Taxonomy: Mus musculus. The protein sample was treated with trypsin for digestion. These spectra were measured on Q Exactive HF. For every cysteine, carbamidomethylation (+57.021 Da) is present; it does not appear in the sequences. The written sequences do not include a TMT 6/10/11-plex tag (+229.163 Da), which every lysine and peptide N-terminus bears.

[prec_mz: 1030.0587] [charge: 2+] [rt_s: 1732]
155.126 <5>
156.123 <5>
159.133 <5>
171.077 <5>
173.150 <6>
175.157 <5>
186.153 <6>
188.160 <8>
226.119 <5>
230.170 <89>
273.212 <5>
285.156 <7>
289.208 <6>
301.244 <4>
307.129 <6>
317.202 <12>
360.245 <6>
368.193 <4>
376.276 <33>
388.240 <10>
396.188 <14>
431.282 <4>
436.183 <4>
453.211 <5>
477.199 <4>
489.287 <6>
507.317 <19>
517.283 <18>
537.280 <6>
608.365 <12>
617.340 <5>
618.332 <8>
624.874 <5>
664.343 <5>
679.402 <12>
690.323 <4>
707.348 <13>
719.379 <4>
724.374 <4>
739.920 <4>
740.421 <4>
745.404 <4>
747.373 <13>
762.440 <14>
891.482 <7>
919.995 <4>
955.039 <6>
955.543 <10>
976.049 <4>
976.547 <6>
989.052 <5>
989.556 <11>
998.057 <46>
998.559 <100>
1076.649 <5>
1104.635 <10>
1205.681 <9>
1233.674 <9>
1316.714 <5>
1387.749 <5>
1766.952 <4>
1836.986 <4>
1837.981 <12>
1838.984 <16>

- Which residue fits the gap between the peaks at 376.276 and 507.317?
  The gap equals 131.041 and corresponds to methionine (M), which has a residue mass of 131.040.

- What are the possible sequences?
  SAETEKEM[Oxidation]ATMK
P(correct): 0.99

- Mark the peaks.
  intact tag = 230.170 | a1+ = 289.208 | b1+ = 317.202 | a2+ = 360.245 | y1+ = 376.276 | b2+ = 388.240 | a3+ = 489.287 | y2+ = 507.317 | b3+ = 517.283 | y3+ = 608.365 | b7++ = 617.340 | b4+ = 618.332 | y4+ = 679.402 | a5+ = 719.379 | b5+ = 747.373 | y5-CH4SO+ = 762.440 | y6-CH4SO+ = 891.482 | p-CH4SO++ = 998.057 | p-CH4SO++ iso1 = 998.559 | b6+ = 1104.635 | a7+ = 1205.681 | b7+ = 1233.674 | b8-CH4SO+ = 1316.714 | b9-CH4SO+ = 1387.749

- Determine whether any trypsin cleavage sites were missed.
  1 left uncut: after K6.

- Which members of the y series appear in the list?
  y1, y2, y3 and y4.

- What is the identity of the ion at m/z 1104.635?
  mz=1104.635; ion=b6+; description=the first 6 residues (SAETEK), charge 1+

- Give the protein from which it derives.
  Myosin-2 (Myh2, G3UW82), residues 849 to 860 (not unique: other genes encoding it, 3).